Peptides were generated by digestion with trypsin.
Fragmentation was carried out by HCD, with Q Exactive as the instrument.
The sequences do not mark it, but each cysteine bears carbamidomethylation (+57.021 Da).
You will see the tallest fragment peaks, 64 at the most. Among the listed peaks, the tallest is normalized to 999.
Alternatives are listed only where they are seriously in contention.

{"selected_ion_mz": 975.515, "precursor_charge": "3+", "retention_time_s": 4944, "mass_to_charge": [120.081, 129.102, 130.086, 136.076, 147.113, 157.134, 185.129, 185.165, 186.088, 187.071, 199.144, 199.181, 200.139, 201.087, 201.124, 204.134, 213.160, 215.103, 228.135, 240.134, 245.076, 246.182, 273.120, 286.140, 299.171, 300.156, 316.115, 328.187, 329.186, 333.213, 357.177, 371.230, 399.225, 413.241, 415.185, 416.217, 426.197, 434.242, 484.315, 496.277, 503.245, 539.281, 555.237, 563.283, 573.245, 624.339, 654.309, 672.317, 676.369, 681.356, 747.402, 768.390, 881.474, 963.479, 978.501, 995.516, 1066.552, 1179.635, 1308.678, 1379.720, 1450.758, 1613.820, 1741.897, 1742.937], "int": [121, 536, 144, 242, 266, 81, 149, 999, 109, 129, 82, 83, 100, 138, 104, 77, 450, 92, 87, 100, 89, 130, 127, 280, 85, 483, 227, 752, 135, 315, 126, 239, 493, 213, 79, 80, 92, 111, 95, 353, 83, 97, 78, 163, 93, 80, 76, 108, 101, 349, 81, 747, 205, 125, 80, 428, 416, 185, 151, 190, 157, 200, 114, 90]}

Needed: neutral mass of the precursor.
It comes to 2923.523 Da, via (m/z − 1.00728) × 3.

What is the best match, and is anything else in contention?
LVDALGSLDEAVKYAAELANISGQYSVK, probability 0.99

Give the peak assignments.
147.11 -> y1, 246.18 -> y2, 333.21 -> y3, 496.28 -> y4, 624.34 -> y5, 681.36 -> y6, 768.39 -> y7, 881.47 -> y8, 995.52 -> y9, 1066.55 -> y10, 1179.64 -> y11, 1308.68 -> y12, 1379.72 -> y13, 1450.76 -> y14, 1613.82 -> y15, 213.16 -> b2, 328.19 -> b3, 399.23 -> b4, 129.10 -> y1-H2O, 130.09 -> y1-NH3, 185.17 -> a2, 371.23 -> a4, 157.13 -> int. AL-CO, 185.13 -> int. AL, 186.09 -> int. AN, 187.07 -> int. DA, 200.14 -> int. NI-CO, 201.09 -> int. EA, 201.12 -> int. SL, 215.10 -> int. VD, 228.14 -> int. NI, 245.08 -> int. DE, 273.12 -> int. SGQ, 286.14 -> int. VDA, 299.17 -> int. LAN, 300.16 -> int. DAL, 316.12 -> int. DEA, 357.18 -> int. DALG, 415.19 -> int. DEAV, 434.24 -> int. KYAA, 136.08 -> Y immonium

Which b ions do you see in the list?
b2, b3 and b4.

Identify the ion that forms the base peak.
Peak at m/z 185.165, assigned a2: the first 2 residues (LV), charge 1+, minus CO.